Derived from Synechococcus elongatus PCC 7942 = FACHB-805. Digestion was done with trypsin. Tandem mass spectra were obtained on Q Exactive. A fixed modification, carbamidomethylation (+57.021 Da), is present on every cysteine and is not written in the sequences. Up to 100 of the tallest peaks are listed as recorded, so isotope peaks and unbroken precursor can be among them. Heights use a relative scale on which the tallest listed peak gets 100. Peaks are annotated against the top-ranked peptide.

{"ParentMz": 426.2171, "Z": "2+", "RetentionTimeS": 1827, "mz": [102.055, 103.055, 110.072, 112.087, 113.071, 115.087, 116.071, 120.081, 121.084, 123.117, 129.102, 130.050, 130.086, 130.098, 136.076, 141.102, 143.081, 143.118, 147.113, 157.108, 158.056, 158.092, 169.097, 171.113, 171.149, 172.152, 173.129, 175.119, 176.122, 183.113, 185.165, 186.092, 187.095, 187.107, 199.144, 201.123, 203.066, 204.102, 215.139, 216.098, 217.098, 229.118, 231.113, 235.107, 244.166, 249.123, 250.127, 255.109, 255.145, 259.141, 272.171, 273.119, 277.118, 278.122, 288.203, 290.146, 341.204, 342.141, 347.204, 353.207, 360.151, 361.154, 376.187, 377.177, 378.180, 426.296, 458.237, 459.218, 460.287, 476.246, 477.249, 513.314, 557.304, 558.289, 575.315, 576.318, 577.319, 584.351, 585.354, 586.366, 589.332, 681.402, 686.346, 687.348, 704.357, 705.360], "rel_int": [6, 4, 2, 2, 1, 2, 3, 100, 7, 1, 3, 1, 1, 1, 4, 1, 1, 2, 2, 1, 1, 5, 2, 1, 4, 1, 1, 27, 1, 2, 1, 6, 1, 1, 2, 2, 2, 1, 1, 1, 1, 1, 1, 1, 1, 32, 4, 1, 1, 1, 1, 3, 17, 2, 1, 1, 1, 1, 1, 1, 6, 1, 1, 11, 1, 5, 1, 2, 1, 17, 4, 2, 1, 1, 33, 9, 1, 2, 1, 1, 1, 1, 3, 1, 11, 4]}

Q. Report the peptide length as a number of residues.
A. It has 7 residues.

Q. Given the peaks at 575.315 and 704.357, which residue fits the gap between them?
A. The peaks are 129.042 apart, matching glutamate (E) with residue mass 129.043.

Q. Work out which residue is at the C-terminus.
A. The residue is arginine (R).

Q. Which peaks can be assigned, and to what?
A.
175.12 → y1
290.15 → y2
377.18 → y3
476.25 → y4
575.32 → y5
704.36 → y6
277.12 → b2
376.19 → b3
157.11 → y1-H2O
158.09 → y1-NH3
273.12 → y2-NH3
360.15 → y3-NH3
458.24 → y4-H2O
459.22 → y4-NH3
557.30 → y5-H2O
558.29 → y5-NH3
686.35 → y6-H2O
249.12 → a2
169.10 → internal-VS-H2O
171.15 → internal-VV-CO
187.11 → internal-VS
199.14 → internal-VV
201.12 → internal-EV-CO
203.07 → internal-SD
229.12 → internal-EV
102.06 → E immonium
112.09 → R-NH3 immonium
120.08 → F immonium
121.08 → F immonium iso1
172.15 → internal-VV-CO iso1
176.12 → y1 iso1
250.13 → a2 iso1
278.12 → b2 iso1
361.15 → y3-NH3 iso1
378.18 → y3 iso1
477.25 → y4 iso1
576.32 → y5 iso1
577.32 → y5 iso2
687.35 → y6-H2O iso1
705.36 → y6 iso1

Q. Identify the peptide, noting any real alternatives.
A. FEVVSDR
Reliability: confident

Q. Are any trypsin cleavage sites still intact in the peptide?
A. No missed sites.

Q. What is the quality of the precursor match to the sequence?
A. The deviation from the calculated m/z of 426.2165 is +1.4 ppm.